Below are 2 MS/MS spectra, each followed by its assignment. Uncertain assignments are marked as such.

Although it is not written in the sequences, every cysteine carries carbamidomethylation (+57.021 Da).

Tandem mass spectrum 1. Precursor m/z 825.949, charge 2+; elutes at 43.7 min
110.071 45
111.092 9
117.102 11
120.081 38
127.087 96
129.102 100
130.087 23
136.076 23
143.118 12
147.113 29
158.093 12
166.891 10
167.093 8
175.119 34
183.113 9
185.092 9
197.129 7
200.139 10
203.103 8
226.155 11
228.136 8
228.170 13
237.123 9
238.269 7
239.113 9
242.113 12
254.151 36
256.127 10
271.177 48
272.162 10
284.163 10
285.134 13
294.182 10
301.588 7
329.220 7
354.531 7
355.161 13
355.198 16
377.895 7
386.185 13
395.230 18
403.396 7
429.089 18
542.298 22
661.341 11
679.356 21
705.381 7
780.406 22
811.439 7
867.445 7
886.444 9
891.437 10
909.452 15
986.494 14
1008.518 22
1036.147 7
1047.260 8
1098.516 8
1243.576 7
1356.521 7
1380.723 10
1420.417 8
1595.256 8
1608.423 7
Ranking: {"(carb)-VKTTGIVETHFTFK": "99%"}
Calculated monoisotopic mass: 1649.8777 Da
Observed mass: 1649.883 Da
Fragment annotation:
* 147.113 = y1
* 294.182 = y2
* 395.230 = y3
* 542.298 = y4
* 679.356 = y5
* 780.406 = y6
* 909.452 = y7
* 1008.518 = y8
* 1380.723 = y12
* 271.177 = b2
* 129.102 = y1-18
* 130.087 = y1-17
* 661.341 = y5-18
* 891.437 = y7-18
* 254.151 = b2-17
* 355.198 = b3-17
* 272.162 = internal TGI
* 386.185 = internal THF
* 110.071 = immonium H
* 120.081 = immonium F

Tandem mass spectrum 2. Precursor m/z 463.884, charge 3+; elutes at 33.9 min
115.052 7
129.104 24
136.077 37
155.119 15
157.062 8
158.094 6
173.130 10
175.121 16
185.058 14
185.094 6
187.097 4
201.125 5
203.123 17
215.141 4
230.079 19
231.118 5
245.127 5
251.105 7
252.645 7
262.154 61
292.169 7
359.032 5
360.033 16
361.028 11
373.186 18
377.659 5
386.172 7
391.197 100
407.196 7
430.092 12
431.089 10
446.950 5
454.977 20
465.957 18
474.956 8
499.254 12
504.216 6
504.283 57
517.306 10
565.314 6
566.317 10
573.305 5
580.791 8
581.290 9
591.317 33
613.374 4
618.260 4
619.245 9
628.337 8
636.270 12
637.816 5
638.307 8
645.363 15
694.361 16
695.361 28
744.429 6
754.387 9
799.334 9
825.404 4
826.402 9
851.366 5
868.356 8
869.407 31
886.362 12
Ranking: {"NN(deam)YKDYSLESR": "60%", "N(deam)NYKDYSLESR": "40%"}
Protein match: Tetratricopeptide repeat protein 39B (TTC39B, Q5VTQ0)
Species: Homo sapiens
Observed mass: 1388.630 Da
Fragment annotation for the leading candidate:
* 175.121 = y1
* 262.154 = y2
* 391.197 = y3
* 504.283 = y4
* 252.645 = y4^2
* 591.317 = y5
* 754.387 = y6
* 869.407 = y7
* 499.254 = y8^2
* 580.791 = y9^2
* 638.307 = y10^2
* 230.079 = b2
* 636.270 = b5
* 799.334 = b6
* 886.362 = b7
* 158.094 = y1-17
* 245.127 = y2-17
* 373.186 = y3-18
* 187.097 = y3-18^2
* 573.305 = y5-18
* 504.216 = b4-17
* 618.260 = b5-18
* 619.245 = b5-17
* 868.356 = b7-18
* 173.130 = internal SL-28
* 201.125 = internal SL
* 251.105 = internal YS
* 292.169 = internal YK
* 407.196 = internal N(deam)YK
* 136.077 = immonium Y
* 581.290 = y9^2 isotope

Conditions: The specimen is from Homo sapiens. Protease used: trypsin. Ions fragmented via HCD.